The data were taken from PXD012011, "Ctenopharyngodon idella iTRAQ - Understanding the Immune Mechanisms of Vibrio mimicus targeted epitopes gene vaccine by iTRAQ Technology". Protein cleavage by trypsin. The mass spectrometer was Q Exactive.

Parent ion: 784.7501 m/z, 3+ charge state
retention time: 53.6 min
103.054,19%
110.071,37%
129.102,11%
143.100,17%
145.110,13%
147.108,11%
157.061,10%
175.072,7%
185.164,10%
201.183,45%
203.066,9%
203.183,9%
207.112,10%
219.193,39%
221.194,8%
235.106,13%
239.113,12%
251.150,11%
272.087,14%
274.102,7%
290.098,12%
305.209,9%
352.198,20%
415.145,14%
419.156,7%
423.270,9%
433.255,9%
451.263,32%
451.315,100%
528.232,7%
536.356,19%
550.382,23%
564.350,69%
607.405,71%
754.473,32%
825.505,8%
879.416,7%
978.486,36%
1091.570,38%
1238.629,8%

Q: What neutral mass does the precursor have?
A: Using (m/z − 1.00728) × 3, the mass is 2351.228 Da.

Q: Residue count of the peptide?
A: Its length is 19 residues.

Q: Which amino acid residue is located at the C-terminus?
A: Lysine, i.e. K.

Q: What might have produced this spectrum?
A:
  VLTHIPDSDLFSSDAFGVK[+304.2054], 0.99

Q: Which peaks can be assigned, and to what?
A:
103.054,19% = ?
110.071,37% = imm(H)
129.102,11% = ?
143.100,17% = ?
145.110,13% = ?
147.108,11% = ?
157.061,10% = int. SS-H2O
175.072,7% = int. SS
185.164,10% = a2
201.183,45% = ?
203.066,9% = int. DS
203.183,9% = ?
207.112,10% = int. FS-CO
219.193,39% = ?
221.194,8% = ?
235.106,13% = int. FS
239.113,12% = int. TH
251.150,11% = int. HI
272.087,14% = int. SSD-H2O
274.102,7% = int. SDA
290.098,12% = int. SSD
305.209,9% = whole tag
352.198,20% = int. LTH
415.145,14% = int. PDSD
419.156,7% = ?
423.270,9% = a4
433.255,9% = b4-H2O
451.263,32% = b4
451.315,100% = y1
528.232,7% = ?
536.356,19% = a5
550.382,23% = y2
564.350,69% = b5
607.405,71% = y3
754.473,32% = y4
825.505,8% = y5
879.416,7% = ?
978.486,36% = b9
1091.570,38% = b10
1238.629,8% = b11

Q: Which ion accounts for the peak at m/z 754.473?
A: The signal at m/z 754.473 is annotated y4: the last 4 residues (FGVK), charge 1+.

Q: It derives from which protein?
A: Serotransferrin (B3VQI2), residues 271 to 289; number of other genes with the same peptide: 1.